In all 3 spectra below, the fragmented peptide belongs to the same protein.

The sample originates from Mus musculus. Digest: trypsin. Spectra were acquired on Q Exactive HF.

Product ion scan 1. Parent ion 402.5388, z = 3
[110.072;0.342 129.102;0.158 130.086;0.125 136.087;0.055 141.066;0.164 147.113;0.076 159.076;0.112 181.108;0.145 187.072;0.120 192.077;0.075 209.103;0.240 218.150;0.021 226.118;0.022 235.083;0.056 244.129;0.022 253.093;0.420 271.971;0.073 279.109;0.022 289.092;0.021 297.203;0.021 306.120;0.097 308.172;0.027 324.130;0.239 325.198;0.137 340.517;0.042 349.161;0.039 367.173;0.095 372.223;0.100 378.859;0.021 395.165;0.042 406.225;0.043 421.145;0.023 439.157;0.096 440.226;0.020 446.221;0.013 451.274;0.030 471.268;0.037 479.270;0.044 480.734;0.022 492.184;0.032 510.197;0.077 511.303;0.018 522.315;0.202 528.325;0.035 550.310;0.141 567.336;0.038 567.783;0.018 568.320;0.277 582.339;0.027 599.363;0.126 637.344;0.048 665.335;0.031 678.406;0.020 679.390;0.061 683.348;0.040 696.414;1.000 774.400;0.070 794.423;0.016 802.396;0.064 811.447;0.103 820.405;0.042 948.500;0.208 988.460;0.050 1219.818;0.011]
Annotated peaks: [(147.113, "y1 +K"), (218.150, "y2 +A"), (372.223, "y4 +PG"), (528.325, "y5 +R"), (599.363, "y6 +A"), (696.414, "y7 +P"), (811.447, "y8 +D"), (406.225, "y8(2+)"), (948.500, "y9 +H"), (340.517, "y10(3+) +A"), (567.783, "y11(2+) +D"), (378.859, "y11(3+)"), (187.072, "b2 +AD"), (395.165, "b4 +AH"), (510.197, "b5 +D"), (988.460, "b10"), (129.102, "y1-H2O"), (130.086, "y1-NH3"), (511.303, "y5-NH3"), (582.339, "y6-NH3"), (679.390, "y7-NH3"), (794.423, "y8-NH3"), (492.184, "b5-H2O"), (159.076, "a2"), (367.173, "a4"), (181.108, "int(AH-CO)"), (209.103, "int(AH)"), (226.118, "int(PGA)"), (253.093, "int(HD)"), (324.130, "int(DAH)"), (325.198, "int(PAR)"), (439.157, "int(DAHD)"), (440.226, "int(DPAR)"), (479.270, "int(PARPG)"), (550.310, "int(PARPGA)"), (110.072, "imm(H)")]
Proposed sequence: ADAHDPARPGAK
Match confidence: 0.99
Not ruled out: -

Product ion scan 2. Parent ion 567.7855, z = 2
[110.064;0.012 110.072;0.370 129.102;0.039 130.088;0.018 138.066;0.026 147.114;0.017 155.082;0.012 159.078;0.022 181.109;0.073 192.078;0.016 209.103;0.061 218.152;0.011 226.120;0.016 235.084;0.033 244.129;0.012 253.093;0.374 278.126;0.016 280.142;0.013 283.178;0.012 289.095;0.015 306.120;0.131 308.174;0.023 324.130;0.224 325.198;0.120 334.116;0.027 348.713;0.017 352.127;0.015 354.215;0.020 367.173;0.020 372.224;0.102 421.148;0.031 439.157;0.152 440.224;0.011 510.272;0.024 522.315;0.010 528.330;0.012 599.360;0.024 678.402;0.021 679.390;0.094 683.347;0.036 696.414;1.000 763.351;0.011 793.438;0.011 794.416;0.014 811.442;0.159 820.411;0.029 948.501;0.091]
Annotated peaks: [(147.114, "y1 +K"), (218.152, "y2 +A"), (372.224, "y4 +PG"), (528.330, "y5 +R"), (599.360, "y6 +A"), (696.414, "y7 +P"), (348.713, "y7(2+)"), (811.442, "y8 +D"), (948.501, "y9 +H"), (510.272, "y10(2+) +A"), (324.130, "b3 +DAH"), (439.157, "b4 +D"), (763.351, "b7 +PAR"), (129.102, "y1-H2O"), (130.088, "y1-NH3"), (354.215, "y4-H2O"), (679.390, "y7-NH3"), (793.438, "y8-H2O"), (794.416, "y8-NH3"), (306.120, "b3-H2O"), (421.148, "b4-H2O"), (159.078, "a2"), (155.082, "int(PG)"), (181.109, "int(AH-CO)"), (209.103, "int(AH)"), (226.120, "int(PGA)"), (253.093, "int(HD)"), (325.198, "int(PAR)"), (440.224, "int(DPAR)"), (110.072, "imm(H)")]
Proposed sequence: DAHDPARPGAK
Match confidence: 0.99
Not ruled out: -

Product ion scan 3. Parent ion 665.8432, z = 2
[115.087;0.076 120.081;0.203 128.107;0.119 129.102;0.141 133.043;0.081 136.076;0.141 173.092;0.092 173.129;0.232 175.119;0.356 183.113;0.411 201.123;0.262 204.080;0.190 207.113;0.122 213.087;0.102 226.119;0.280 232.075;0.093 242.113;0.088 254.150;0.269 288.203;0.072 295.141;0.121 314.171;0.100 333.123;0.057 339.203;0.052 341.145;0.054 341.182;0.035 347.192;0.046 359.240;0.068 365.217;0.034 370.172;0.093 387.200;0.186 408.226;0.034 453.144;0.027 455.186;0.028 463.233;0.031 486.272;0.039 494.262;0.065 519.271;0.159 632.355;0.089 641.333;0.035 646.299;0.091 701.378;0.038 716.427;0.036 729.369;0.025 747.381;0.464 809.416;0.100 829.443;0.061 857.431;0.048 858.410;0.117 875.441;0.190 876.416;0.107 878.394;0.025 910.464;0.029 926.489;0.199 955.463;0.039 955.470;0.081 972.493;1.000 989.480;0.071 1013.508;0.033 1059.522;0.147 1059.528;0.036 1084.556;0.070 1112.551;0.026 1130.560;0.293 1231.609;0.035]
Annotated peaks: [(175.119, "y1 +R"), (288.203, "y2 +L"), (359.240, "y3 +A"), (519.271, "y4 +C[Carbamidomethyl]"), (632.355, "y5 +L"), (747.381, "y6 +S[Formyl]"), (875.441, "y7 +Q"), (972.493, "y8 +P"), (1059.528, "y9 +S"), (1130.560, "y10 +A"), (1231.609, "y11 +T"), (201.123, "b2 +VT"), (729.369, "y6-H2O"), (857.431, "y7-H2O"), (858.410, "y7-NH3"), (955.463, "y8-NH3"), (1112.551, "y10-H2O"), (183.113, "b2-H2O"), (254.150, "b3-H2O"), (341.182, "b4-H2O"), (173.129, "a2"), (173.092, "int(TA)"), (204.080, "int(C[Carbamidomethyl]A-CO)"), (226.119, "int(PQ)"), (232.075, "int(C[Carbamidomethyl]A)"), (341.145, "int(PQS[Formyl])"), (133.043, "imm(C(cam))")]
Proposed sequence: VTASPQS[Formyl]LC[Carbamidomethyl]ALR
Match confidence: 0.90
Not ruled out: -

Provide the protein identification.
Alpha-2-macroglobulin (A2M, Q7SIH1, Bos taurus).